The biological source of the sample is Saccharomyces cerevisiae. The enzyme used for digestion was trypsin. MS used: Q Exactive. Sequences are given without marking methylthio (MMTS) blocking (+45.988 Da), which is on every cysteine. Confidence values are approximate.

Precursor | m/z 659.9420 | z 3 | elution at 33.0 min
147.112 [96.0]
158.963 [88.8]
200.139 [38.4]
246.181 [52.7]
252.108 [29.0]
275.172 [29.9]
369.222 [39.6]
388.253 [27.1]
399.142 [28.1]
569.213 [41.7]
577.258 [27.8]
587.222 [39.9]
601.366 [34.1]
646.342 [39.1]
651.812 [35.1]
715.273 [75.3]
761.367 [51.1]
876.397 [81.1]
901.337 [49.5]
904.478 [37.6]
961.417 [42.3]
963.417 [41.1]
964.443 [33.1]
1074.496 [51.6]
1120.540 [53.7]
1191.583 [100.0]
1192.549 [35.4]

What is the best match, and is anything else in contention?
HNM(ox)STQADNSDDEELQK
Confidence in the match: 0.99
Alternative assignments: none found

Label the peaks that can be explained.
- 147.112: y1
- 876.397: y7
- 715.273: b6
- 761.367: y6
- 901.337: b8
- 569.213: b5-H2O
- 963.417: y8
- 587.222: b5
- 646.342: y5
- 275.172: y2
- 252.108: b2
- 399.142: b3
- 388.253: y3
Probably co-isolated: KASETSDQNIVK, charge 2, m/z 660.34; its peaks: b2 200.139, y2 246.181, y5 601.366, b9 961.417, b10 1074.496, y10 1120.540, y11 1191.583